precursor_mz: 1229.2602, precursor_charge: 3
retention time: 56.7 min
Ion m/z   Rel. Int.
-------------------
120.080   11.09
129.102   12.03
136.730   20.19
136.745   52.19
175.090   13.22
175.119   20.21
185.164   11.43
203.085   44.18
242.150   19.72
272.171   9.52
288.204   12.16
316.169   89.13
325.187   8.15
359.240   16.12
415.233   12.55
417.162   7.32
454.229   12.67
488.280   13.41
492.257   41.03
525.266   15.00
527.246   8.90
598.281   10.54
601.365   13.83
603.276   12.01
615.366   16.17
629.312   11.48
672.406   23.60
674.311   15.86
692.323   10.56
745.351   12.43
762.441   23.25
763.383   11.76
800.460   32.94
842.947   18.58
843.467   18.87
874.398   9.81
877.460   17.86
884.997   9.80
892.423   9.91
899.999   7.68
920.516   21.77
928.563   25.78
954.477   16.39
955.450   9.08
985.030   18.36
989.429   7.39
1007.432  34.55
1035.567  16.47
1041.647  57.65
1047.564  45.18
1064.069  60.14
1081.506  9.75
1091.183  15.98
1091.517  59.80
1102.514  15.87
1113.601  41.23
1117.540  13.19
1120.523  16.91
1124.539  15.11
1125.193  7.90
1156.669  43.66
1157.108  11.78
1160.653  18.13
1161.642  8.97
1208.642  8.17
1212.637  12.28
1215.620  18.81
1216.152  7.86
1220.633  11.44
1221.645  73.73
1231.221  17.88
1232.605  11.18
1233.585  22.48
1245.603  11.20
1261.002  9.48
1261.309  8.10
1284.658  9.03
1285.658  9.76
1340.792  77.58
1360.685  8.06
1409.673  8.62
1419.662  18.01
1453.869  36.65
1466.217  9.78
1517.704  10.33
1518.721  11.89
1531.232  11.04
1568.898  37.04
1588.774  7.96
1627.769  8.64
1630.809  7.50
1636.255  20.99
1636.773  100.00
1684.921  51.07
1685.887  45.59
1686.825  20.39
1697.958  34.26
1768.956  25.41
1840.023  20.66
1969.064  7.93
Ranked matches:
1. AMLVPDEIVNDMVRGWLSEMDHGAWLLDGYPR - 60%
2. other - 40%
Matched peaks:
ion	m/z
b3	316.169
b2	203.085
y4	492.257
y28^2	1636.255
y1	175.119
a2	175.090
b4	415.233
b27-H2O^2	1531.232
y11 M+1	1285.658
y2	272.171
y11	1284.658
y28-NH3^2	1627.769
b13-H2O	1409.673

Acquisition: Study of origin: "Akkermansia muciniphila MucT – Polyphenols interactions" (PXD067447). The biological source of the sample is Akkermansia muciniphila ATCC BAA-835. Sample details: strain: MucT (ATCC BAA-835); material: cells; medium: basal medium; treatment: vehicle control; time: 21 h. Proteins were cut into peptides with trypsin. Instrument = Orbitrap Exploris 480; fragmentation = HCD.